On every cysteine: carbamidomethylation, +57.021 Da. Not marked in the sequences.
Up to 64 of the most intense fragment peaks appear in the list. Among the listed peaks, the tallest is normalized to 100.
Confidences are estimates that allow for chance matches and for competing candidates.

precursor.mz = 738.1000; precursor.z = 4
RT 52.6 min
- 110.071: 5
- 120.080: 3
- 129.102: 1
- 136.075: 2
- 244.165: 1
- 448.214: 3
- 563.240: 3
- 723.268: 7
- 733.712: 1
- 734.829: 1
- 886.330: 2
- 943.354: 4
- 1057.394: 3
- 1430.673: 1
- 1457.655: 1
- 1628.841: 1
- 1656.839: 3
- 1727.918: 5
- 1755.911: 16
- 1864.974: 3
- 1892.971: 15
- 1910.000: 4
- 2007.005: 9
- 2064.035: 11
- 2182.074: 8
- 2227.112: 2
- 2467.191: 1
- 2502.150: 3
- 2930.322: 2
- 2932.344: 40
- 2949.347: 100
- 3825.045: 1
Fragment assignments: 448.21 is y4, 563.24 is y5 +D, 723.27 is y6 +C, 886.33 is y7 +Y, 943.35 is y8 +G, 1057.39 is y9 +N, 1430.67 is b11, 1656.84 is b13 +LI, 1755.91 is b14 +V, 1892.97 is b15 +H, 2007.01 is b16 +N, 2064.04 is b17 +G, 2227.11 is b18 +Y, 2502.15 is b20 +CD, 1628.84 is a13, 1727.92 is a14, 1864.97 is a15, 2949.35 is precursor, 110.07 is imm H, 136.08 is imm Y
Top candidate: [-17.0265]-QEELCLARQYRLIVHNGYCDGRSE (90%)
Modified residues: cyclisation to pyroglutamate on the N-terminus | Theoretical neutral mass: 2948.3658 Da | Error: +1.7 ppm | Measured neutral mass: 2948.371 Da | Order not shown by the fragments: Q1-R11, G21-E24

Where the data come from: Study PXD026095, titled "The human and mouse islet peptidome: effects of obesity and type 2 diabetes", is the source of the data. Species listed for the study: Homo sapiens and Mus musculus. The peptides under study were measured in the absence of a protease digestion step. Which instrument? Q Exactive.